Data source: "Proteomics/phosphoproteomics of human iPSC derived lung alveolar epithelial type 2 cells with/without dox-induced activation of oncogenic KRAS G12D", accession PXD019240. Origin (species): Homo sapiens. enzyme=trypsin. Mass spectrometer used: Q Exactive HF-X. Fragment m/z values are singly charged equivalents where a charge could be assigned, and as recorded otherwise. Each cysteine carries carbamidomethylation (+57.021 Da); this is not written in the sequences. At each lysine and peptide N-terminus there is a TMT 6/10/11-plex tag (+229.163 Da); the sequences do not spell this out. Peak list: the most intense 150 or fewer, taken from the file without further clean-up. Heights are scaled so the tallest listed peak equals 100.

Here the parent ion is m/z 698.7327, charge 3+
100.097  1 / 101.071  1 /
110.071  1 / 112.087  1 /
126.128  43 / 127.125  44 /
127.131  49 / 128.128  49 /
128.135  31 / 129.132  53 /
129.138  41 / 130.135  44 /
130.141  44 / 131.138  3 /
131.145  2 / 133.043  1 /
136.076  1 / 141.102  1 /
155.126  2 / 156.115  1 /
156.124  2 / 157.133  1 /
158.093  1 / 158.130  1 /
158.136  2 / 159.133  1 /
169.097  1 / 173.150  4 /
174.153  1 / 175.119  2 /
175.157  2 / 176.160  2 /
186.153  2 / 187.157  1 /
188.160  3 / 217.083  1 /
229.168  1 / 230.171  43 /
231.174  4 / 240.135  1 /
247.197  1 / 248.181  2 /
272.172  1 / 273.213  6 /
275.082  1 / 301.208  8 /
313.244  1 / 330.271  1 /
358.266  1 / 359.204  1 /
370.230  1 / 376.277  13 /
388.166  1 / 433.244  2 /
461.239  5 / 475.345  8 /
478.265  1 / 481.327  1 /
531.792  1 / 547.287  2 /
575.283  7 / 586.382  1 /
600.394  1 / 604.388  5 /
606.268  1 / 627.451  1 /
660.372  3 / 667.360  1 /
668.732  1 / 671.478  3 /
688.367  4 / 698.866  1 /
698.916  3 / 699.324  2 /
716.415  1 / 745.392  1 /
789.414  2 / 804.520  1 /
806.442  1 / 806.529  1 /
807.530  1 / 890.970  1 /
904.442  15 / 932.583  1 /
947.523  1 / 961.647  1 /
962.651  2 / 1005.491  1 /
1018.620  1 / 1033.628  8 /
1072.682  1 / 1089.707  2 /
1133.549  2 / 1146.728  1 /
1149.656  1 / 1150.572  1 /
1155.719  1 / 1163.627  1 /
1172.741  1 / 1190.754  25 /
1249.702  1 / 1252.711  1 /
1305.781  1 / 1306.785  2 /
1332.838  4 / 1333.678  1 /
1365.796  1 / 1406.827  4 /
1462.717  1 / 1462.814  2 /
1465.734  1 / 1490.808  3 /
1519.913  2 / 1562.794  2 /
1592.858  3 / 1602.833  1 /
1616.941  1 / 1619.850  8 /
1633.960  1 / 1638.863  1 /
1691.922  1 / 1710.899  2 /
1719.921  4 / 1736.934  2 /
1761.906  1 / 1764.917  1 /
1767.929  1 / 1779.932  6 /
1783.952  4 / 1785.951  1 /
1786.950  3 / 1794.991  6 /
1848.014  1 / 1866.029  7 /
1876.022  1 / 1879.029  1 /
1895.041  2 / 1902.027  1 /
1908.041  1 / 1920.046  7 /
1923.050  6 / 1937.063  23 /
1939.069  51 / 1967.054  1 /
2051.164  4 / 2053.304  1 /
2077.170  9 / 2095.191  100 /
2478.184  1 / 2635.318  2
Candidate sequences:
1. ACNLTDTQKEVK [0.99]
Mods: only the fixed ones | Molecular formula: C81[13C]12H159N20[15N]3O28S | Monoisotopic mass: 2093.1759 Da | Explained intensity: 64% | Bonds covered: 11 of 11 | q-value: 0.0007 | Species: Homo sapiens | Precursor neutral mass: 2093.176 Da
Labelled peaks:
immonium Q 101.07
tag reporter 126.13
tag reporter 127.13
tag reporter 127.13
tag reporter 128.13
tag reporter 128.14
tag reporter 129.13
tag reporter 129.14
tag reporter 130.14
tag reporter 130.14
tag reporter 131.14
tag reporter 131.15
immonium C(cam) 133.04
cleaved tag 230.17
cleaved tag 13C 231.17
a1 273.21
b1 301.21
y1-H2O 358.27
y1 376.28
int. CNL 388.17
a2 433.24
b2 461.24
y2 475.35
y4++ 481.33
a3 547.29
b3 575.28
y3-H2O 586.38
y3 604.39
a4 660.37
b4 688.37
int. TQKE 716.42
b5 789.41
b6 904.44
y4 961.65
b7 1005.49
y5-NH3 1072.68
y5 1089.71
b8 1133.55
y6-H2O 1172.74
y6 1190.75
y7 1305.78
y8 1406.83
a9 1462.81
b9 1490.81
y9 1519.91
b10-NH3 1602.83
y10-NH3 1616.94
b10 1619.85
y10 1633.96